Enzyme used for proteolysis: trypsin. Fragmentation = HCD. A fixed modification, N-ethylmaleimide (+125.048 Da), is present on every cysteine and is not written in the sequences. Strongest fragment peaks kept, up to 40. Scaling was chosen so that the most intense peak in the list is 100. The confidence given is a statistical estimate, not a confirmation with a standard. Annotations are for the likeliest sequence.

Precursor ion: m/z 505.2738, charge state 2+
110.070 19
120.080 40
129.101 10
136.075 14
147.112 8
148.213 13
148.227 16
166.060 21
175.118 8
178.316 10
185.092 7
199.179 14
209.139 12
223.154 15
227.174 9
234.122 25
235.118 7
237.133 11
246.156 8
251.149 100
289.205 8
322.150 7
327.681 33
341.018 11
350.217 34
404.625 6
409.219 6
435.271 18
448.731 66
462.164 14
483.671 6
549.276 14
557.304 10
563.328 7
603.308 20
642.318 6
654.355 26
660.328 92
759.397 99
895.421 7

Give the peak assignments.
147.112 -> y1 | 603.308 -> y6 | 660.328 -> y7 | 759.397 -> y8 | 448.731 -> y9^2 | 251.149 -> b2 | 350.217 -> b3 | 129.101 -> y1-18 | 642.318 -> y7-18 | 223.154 -> a2 | 209.139 -> int HV-28 | 237.133 -> int HV | 110.070 -> immonium H

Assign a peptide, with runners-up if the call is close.
LHVGPTNSGK (confidence 99%)

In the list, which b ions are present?
b2 and b3.